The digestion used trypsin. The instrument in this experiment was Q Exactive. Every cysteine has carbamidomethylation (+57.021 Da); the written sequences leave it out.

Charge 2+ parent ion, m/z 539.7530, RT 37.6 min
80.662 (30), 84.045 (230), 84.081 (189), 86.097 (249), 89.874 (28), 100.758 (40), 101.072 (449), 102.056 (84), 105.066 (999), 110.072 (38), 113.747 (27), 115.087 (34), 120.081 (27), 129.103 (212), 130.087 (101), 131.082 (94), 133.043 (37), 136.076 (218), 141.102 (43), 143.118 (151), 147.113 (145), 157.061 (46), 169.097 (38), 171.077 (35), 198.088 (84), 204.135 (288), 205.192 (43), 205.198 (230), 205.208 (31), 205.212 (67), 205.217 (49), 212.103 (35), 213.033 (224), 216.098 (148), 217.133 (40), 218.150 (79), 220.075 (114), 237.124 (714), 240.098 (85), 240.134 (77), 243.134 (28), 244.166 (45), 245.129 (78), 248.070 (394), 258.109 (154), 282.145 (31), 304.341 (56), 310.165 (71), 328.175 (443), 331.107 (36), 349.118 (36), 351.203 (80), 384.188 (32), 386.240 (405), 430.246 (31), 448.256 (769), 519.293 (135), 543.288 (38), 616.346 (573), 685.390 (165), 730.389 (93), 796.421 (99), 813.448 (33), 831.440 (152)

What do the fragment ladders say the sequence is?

Charge 2+ and m/z 539.7530 put the neutral mass of the precursor at 1077.491 Da.

y ions: C-terminus first, starting mass water plus a proton (19.018):
y1 147.113: +128.095 = K
y2 204.135: +57.022 = G
y3 351.203: +147.068 = F
y4 448.256: +97.053 = P
y5 519.293: +71.037 = A
y6 616.346: +97.053 = P
y7 730.389: +114.043 = N
y8 831.440: +101.051 = T
Between the last y ion and the whole peptide (MH+): 247.06 = possibly C(+57.02) + S (order not shown)

b-ion series, N-terminus onward, starting at 1.007 (a proton):
b2 248.070: +247.063 = possibly C(+57.02) + S (order not shown)
b3 349.118: +101.048 = T

These steps get as far as {247.063}TNPAPFGK, leaving the gaps open.

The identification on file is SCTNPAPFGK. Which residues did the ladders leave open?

- SC(+57.02): calculated 247.063, observed 247.063
Peptide mass: 1077.491 Da (calculated).

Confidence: near certain, 99%
Ion assignments: imm K-NH3 at 84.08; imm F at 120.08; y1-H2O at 129.10; y1-NH3 at 130.09; imm C(cam) at 133.04; y1 at 147.11; y2 at 204.14; a2 at 220.08; b2 at 248.07; b3-H2O at 331.11; b3 at 349.12; y3 at 351.20; TNPA internal at 384.19; y4-H2O at 430.25; y4 at 448.26; y5 at 519.29; y6 at 616.35; y7 at 730.39; y8 at 831.44